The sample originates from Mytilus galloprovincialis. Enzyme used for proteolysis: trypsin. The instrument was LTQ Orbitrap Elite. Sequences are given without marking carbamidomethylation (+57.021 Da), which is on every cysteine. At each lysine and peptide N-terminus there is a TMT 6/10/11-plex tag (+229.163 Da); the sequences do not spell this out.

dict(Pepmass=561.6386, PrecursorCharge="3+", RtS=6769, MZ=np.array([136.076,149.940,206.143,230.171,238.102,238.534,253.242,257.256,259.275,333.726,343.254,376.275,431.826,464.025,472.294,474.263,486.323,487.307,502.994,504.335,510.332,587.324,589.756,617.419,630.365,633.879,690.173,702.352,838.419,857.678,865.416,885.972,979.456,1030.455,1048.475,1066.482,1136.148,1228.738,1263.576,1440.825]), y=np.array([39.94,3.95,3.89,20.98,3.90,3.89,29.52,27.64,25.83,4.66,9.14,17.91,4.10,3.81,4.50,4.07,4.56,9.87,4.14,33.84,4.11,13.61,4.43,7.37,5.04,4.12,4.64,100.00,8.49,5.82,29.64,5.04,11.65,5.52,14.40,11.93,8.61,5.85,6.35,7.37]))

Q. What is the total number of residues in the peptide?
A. It contains 10 residues.

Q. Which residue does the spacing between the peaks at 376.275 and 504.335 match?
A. A residue mass of 128.059, that of glutamine (Q), matches the observed gap of 128.060.

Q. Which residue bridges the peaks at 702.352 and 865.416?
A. Taking the difference yields 163.064, in agreement with tyrosine (Y), residue mass 163.063.

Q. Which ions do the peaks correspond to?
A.
immonium Y: 136.076
tag ion: 230.171
b1: 343.254
y1: 376.275
b2: 472.294
y2-H2O: 486.323
y2-NH3: 487.307
y2: 504.335
b3: 587.324
y3: 617.419
b4: 702.352
b5: 865.416
b6: 979.456
b7-H2O: 1048.475
b7: 1066.482

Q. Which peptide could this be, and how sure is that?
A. IEDDYNSLQK - near certain

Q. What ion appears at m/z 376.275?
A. Ion: y1. m/z: 376.275. Corresponds to the last residue (K), charge 1+.

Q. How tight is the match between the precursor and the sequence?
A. We calculate m/z 561.6382, so the error is +0.7 ppm.